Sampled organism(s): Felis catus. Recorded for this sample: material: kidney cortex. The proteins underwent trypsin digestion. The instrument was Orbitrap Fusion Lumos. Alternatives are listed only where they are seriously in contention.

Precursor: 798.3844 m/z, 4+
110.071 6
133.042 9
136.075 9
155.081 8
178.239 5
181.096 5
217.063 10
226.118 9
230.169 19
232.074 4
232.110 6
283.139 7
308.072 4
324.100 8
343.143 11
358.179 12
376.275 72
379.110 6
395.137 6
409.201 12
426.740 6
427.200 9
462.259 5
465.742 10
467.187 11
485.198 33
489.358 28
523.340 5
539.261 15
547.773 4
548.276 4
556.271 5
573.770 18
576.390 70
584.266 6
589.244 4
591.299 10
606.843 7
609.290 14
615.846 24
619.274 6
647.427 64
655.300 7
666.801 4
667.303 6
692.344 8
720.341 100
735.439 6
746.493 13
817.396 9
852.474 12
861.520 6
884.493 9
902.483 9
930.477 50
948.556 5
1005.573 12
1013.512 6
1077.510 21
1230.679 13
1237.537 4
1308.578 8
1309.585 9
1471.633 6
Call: (+229.16)-MTEEPLM(+15.99)C(+57.02)AYC(+57.02)VTEPGAGSDVASIK(+229.16) [99%]
PTMs: a TMT 6/10/11-plex tag on the N-terminus, oxidation on M7, carbamidomethylation on C8, carbamidomethylation on C11 and a TMT 6/10/11-plex tag on K25
Formula: C129[13C]8H222N30[15N]2O46S4
Calculated mass: 3189.5108 Da
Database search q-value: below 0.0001
Species: Felis catus
Ion assignments:
133.04: imm C(cam)
136.08: imm Y
155.08: int. PG
226.12: int. PGA
230.17: whole tag
232.07: int. C(+57.02)A
283.14: int. PGAG
308.07: int. M(+15.99)C(+57.02)
324.10: int. YC(+57.02)
358.18: int. PLM(+15.99)
376.28: y1
379.11: int. M(+15.99)C(+57.02)A
395.14: int. C(+57.02)AY
462.26: b2
485.20: int. PGAGSD
489.36: y2
576.39: y3
589.24: int. PLM(+15.99)C(+57.02)A
591.30: b3
606.84: y11-H2O(2+)
615.85: y11(2+)
647.43: y4
692.34: a4
720.34: b4
746.49: y5
817.40: b5
861.52: y6
902.48: a6
930.48: b6
948.56: y7
1005.57: y8
1013.51: b7-CH4SO
1077.51: b7
1230.68: y11
1237.54: b8
1308.58: b9
1309.59: b9 iso1
1471.63: b10